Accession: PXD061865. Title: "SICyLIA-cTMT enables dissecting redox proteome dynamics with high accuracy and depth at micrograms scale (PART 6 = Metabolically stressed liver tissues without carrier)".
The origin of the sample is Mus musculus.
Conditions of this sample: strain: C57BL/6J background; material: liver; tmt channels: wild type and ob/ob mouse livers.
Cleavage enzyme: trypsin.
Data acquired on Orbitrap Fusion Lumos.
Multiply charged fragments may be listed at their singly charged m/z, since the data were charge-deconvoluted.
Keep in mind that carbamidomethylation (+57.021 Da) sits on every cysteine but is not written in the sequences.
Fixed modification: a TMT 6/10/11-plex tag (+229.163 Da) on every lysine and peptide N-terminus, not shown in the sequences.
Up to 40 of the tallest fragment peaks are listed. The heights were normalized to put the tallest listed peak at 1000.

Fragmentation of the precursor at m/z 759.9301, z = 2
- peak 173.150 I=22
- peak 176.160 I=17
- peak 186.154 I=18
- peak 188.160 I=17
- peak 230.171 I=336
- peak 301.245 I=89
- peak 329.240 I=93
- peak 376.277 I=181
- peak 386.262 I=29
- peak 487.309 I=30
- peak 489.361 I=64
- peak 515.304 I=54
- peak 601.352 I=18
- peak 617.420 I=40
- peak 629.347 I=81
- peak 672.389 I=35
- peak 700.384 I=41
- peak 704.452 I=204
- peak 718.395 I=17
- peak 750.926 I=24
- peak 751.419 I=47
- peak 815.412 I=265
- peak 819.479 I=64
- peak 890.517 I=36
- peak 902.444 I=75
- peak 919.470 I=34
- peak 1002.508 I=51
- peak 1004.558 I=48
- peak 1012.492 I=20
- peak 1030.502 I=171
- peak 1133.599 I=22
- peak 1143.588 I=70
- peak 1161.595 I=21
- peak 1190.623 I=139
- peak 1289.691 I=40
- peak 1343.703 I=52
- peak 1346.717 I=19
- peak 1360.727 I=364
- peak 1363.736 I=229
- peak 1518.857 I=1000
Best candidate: VGENADSQIK
Chance of being right: 99%
Molecular formula: C59[13C]8H113N15[15N]2O22
Matched intensity: 80%
Bond coverage: 9 of 9
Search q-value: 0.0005
Observed mass: 1517.846 Da
Order taken from the database: none
Annotated peaks: 1518.857 -> p, 230.171 -> intact tag, 815.412 -> b6, 704.452 -> y4, 376.277 -> y1, 1030.502 -> b8, 1190.623 -> y9, 329.240 -> b1, 301.245 -> a1, 629.347 -> b4, 902.444 -> b7, 1143.588 -> b9, 489.361 -> y2, 819.479 -> y5, 515.304 -> b3, 1002.508 -> a8, 1004.558 -> y7, 751.419 -> p-NH3^2, 700.384 -> b5, 617.420 -> y3, 890.517 -> y6, 672.389 -> a5, 487.309 -> a3, 386.262 -> b2, 750.926 -> p-H2O^2, 1133.599 -> y8, 1012.492 -> b8-H2O, 601.352 -> a4